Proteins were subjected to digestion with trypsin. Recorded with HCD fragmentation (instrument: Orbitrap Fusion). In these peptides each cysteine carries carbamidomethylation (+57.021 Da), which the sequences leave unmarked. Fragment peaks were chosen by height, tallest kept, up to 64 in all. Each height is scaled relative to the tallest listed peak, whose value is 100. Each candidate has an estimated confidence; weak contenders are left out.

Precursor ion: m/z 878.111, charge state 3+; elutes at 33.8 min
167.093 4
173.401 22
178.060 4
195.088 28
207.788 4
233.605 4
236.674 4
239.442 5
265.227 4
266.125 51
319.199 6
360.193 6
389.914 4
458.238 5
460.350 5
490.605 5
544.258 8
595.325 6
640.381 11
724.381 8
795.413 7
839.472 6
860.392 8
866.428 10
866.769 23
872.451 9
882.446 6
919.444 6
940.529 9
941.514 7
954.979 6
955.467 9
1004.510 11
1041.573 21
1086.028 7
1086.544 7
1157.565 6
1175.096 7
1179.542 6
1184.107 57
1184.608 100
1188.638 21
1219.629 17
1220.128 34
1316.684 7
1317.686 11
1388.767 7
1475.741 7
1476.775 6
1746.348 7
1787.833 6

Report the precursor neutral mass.
2631.311 Da, obtained as 3 × (m/z − 1.00728).

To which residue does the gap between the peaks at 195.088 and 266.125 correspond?
The spacing of 71.037 matches alanine (A), whose residue mass is 71.037.

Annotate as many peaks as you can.
319.199 → y3 +TAK
640.381 → y6 +HAL
839.472 → y8 +AQ
940.529 → y9 +T
1041.573 → y10 +T
1188.638 → y11 +F
1317.686 → y12 +Q[Deamidated]
1475.741 → y14 +SA
919.444 → y17++ +SFQ
954.979 → y18++ +A
1004.510 → y19++ +V
1086.028 → y20++ +Y
1184.107 → y22++ +PV
1219.629 → y23++ +A
195.088 → b2 +GH
266.125 → b3 +A
724.381 → b7
795.413 → b8 +A
882.446 → b9 +S
1157.565 → b11 +FQ
1175.096 → y22-H2O++
167.093 → a2
872.451 → parent-NH3+++
360.193 → internal PVY
1184.608 → y22++ isotope
1220.128 → y23++ isotope

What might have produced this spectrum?
1) GHAPVYVASFQSAQ[Deamidated]FTTAQHALTAK - 0.90

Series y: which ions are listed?
y3, y6, y8, y9, y10, y11, y12, y14, y17, y18, y19, y20, y22 and y23.

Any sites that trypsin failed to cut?
Count: 0.

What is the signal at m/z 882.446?
It is b9 at m/z 882.446: the first 9 residues (GHAPVYVAS), charge 1+.